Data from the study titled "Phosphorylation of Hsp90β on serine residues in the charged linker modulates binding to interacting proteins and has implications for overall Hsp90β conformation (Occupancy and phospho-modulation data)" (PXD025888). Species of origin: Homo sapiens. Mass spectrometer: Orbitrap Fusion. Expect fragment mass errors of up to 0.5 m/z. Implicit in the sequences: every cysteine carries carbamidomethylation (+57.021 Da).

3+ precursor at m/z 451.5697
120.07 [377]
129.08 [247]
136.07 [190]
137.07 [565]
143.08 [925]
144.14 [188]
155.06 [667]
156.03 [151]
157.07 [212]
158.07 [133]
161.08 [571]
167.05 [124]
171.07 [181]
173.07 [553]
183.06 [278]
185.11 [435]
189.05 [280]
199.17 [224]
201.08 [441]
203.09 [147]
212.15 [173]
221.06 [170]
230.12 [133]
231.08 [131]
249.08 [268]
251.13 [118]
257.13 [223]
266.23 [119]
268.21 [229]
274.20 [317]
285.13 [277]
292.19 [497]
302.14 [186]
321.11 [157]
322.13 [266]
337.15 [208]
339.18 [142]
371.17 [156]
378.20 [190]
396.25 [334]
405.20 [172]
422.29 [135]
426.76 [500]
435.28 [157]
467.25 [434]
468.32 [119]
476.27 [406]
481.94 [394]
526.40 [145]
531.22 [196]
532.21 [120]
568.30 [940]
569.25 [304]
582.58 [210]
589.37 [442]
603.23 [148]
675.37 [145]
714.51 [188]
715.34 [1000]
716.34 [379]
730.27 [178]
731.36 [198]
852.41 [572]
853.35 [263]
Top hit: TSLAQHFTAGPGR[Label:13C(6)15N(4)] [confident, 99%]
PTMs: a heavy SILAC label on R13
Theoretical neutral mass: 1351.6872 Da
Matched intensity: 42%
Organism: Homo sapiens
Precursor neutral mass: 1351.687 Da
Residues whose order the peaks leave open: T1-S2, A4-Q5, P11-G12
Fragment assignments: 120.07: immonium F, 161.08: a(2), 171.07: b(2)-18, 185.11: y(1), 189.05: b(2), 274.20: a(3), 302.14: b(3), 322.13: y(3)-17, 339.18: y(3), 378.20: y(4)-18, 396.25: y(4), 426.76: y(8)(2+), 467.25: y(5), 468.32: y(5)+i, 526.40: y(10)(2+), 568.30: y(6), 569.25: y(6)+i, 715.34: y(7), 716.34: y(7)+i, 852.41: y(8), 853.35: y(8)+i